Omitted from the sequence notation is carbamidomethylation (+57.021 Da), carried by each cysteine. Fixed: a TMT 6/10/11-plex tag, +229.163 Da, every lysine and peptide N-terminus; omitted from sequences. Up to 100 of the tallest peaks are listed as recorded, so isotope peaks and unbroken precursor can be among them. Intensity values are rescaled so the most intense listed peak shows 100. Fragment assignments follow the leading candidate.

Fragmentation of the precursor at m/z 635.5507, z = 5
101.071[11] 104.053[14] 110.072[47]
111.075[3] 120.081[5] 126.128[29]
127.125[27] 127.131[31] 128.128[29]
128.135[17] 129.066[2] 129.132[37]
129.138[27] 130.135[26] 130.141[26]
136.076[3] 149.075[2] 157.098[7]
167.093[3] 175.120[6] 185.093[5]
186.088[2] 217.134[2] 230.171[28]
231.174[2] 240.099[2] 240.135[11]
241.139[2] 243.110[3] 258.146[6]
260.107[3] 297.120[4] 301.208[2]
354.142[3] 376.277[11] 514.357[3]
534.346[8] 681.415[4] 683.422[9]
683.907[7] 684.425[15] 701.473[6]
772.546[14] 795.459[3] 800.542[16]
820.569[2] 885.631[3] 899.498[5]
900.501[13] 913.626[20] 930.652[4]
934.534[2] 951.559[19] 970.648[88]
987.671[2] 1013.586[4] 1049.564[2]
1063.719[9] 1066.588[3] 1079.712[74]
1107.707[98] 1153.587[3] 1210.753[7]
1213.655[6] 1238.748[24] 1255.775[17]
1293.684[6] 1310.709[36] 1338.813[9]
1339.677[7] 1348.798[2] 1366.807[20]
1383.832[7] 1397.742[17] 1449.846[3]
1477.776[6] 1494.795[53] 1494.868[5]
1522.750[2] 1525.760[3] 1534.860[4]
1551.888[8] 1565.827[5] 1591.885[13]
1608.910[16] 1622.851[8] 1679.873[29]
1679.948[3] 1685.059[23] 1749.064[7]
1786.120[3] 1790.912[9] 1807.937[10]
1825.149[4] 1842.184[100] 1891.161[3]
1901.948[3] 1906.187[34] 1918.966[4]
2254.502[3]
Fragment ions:
- 1107.71: b6
- 970.65: b5
- 1079.71: a6
- 1494.80: y11
- 110.07: imm. H
- 129.13: reporter ion
- 1310.71: y9
- 127.13: reporter ion
- 128.13: reporter ion
- 126.13: reporter ion
- 1679.87: y14
- 230.17: cleaved tag
- 129.14: reporter ion
- 127.13: reporter ion
- 130.14: reporter ion
- 130.14: reporter ion
- 1238.75: b7
- 1366.81: b8
- 913.63: b4
- 951.56: y6
- 1397.74: y10
- 128.14: reporter ion
- 800.54: b3
- 1608.91: b11
- 104.05: imm. M
- 772.55: a3
- 1591.89: b11-NH3
- 376.28: y1
- 101.07: imm. Q
- 1807.94: y15
- 1790.91: y15-NH3
- 1338.81: a8
- 1622.85: y13
- 534.35: y3
- 1551.89: b10
- 1210.75: a7
- 157.10: PS-CO internal
- 683.91: b8(2+)
- 1213.66: y8
- 1293.68: y9-NH3
- 1477.78: y11-NH3
- 701.47: b2
- 1494.87: b9
- 185.09: PS internal
- 120.08: imm. F
- 1565.83: y12
- 1534.86: b10-NH3
- 681.42: y4
- 1918.97: y16-NH3
- 260.11: MQ internal
- 885.63: a4
- 1066.59: y7
- 795.46: y5
- 111.08: imm. H iso1
- 243.11: QGG internal
- 1679.95: b12
- 231.17: cleaved tag iso1
- 934.53: y6-NH3
- 1348.80: b8-H2O
- 129.07: GA internal
- 1049.56: y7-NH3
- 186.09: QG internal
Top hit: KNVLGHMQQGGAPSPFDRNFGTK [secure, 99%]
Modifications: only the fixed ones
Elemental formula: C132[13C]12H228N37[15N]3O38S
Theoretical neutral mass: 3172.7173 Da
Share of listed intensity explained: 76%
Backbone bonds with an ion: 20 of 22
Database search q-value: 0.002
Precursor neutral mass: 3172.717 Da
Order taken from the database: K1-N2, G21-T22

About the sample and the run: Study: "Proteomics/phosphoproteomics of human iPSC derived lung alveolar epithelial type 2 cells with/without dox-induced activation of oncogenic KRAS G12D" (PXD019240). Sampled organism(s): Homo sapiens. The sample: strain: iPSC line with NKX2-1 GFP and SFTPC tdTomato reporters; material: iPSC-derived alveolar epithelial type 2 cells; genotype: doxycycline-inducible KRAS G12D in AAVS1; extract: whole proteome; tmt mix: doxycycline vs vehicle. Digestion enzyme: trypsin. Measured on Q Exactive HF-X. Fragments with a clear isotope pattern were recalculated as singly charged ions.